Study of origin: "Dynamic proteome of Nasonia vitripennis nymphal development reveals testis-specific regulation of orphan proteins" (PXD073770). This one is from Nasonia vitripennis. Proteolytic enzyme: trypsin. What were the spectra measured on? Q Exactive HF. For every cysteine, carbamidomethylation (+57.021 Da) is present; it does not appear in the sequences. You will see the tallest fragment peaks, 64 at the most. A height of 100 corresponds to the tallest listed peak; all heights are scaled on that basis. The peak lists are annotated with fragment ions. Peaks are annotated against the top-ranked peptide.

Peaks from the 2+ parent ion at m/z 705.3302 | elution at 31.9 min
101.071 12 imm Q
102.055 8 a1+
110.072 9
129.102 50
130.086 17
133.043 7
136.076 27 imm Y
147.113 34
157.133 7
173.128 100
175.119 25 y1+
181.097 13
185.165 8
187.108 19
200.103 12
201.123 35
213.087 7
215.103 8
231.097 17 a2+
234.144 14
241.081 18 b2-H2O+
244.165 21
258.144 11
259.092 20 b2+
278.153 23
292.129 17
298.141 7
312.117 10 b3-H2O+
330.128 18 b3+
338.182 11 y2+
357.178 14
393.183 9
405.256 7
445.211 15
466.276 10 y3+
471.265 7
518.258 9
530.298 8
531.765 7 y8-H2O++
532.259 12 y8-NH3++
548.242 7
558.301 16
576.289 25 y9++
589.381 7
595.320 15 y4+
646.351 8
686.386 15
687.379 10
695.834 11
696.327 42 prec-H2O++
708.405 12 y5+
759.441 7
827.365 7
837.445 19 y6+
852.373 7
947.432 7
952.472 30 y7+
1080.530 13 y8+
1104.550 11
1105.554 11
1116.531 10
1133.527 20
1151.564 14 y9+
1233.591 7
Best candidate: EEAQDEIEKYR
Confidence: 0.99
Lower-ranked matches: nothing close
Chemical formula: C59H92N16O24
Error: -0.8 ppm
Share of listed intensity explained: 36%
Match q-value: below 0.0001
Source protein: V-type proton ATPase subunit G (100119565, A0A7M7HH86)
Taxon: Nasonia vitripennis
Probable second peptide in the scan: SLEESTCAETEDIKNEQK/3 at m/z 704.32, with 147.113 -> y1+; 201.123 -> b2+; 518.258 -> y4+; 646.351 -> y5+; 1104.550 -> y9+; 1233.591 -> y10+